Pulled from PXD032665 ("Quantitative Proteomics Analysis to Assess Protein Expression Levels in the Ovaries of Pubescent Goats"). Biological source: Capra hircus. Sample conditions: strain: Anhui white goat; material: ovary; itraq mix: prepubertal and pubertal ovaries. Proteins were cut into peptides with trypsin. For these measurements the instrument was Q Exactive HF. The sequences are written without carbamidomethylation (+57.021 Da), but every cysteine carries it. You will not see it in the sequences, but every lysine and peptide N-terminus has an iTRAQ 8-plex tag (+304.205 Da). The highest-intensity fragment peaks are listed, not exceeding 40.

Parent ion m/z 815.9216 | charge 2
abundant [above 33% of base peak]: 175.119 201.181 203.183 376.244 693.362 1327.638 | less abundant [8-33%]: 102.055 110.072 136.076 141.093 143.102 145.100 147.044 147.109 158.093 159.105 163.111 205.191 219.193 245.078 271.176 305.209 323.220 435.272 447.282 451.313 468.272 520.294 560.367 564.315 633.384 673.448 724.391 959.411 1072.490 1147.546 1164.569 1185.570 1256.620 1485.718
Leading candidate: YQQVDEEFLR
P(correct): 99%
Also possible: none found
PTMs: only the fixed ones; Share of listed intensity explained: 25%; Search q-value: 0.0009; Protein's organism: Capra hircus
What each peak is:
imm. E: 102.055
imm. Y: 136.076
y1-NH3: 158.093
y1: 175.119
y2-NH3: 271.176
y3: 435.272
b1: 468.272
y4: 564.315
y5: 693.362
b3: 724.391